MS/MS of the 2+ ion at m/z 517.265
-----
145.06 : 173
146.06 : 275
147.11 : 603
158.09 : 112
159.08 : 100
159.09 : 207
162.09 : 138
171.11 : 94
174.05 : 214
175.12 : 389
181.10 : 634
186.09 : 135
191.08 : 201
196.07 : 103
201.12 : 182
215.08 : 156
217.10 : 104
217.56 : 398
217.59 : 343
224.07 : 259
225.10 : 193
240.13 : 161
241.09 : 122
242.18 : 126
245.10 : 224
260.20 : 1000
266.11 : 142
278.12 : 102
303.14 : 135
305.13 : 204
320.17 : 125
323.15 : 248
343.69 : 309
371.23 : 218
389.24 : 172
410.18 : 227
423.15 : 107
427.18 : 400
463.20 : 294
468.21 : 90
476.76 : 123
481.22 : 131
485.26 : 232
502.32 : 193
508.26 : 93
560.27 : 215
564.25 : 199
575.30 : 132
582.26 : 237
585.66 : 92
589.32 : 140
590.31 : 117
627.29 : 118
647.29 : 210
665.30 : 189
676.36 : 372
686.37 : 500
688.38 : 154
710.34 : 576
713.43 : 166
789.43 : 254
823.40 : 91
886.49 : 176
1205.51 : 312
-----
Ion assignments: 147.11 [y1]; 181.10 [b2-CH4SO]; 217.10 [a2]; 242.18 [y2-H2O]; 245.10 [b2]; 260.20 [y2]; 371.23 [y3-H2O]; 389.24 [y3]; 468.21 [b5-CH4SO]; 485.26 [precursor-CH4SO++]; 502.32 [y4]; 508.26 [precursor-H2O++]; 627.29 [internal PTGEIE]; 688.38 [y6]; 710.34 [b7-CH4SO]; 789.43 [y7]; 886.49 [y8]
First choice: M[+15.9949]PTGEIEIK
How sure: high, 99%
Other candidates: none
Modified residues: oxidation on M1
Formula: C44H76N10O16S
Monoisotopic mass: 1032.5161 Da
Share of listed intensity explained: 34%
Backbone bonds with an ion: 7 of 8
Protein match: Aspartate--tRNA ligase, mitochondrial (DARS2, Q6PI48)
Protein's organism: Homo sapiens
Residues the ladder does not order: G4-E5

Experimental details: This one is from Homo sapiens. Sample conditions: material: cells; extract: streptavidin pull-down of biotinylated proteins. The proteins had been digested by trypsin. Measured on Q Exactive HF. Charge deconvolution was applied to those fragments whose charge was readable.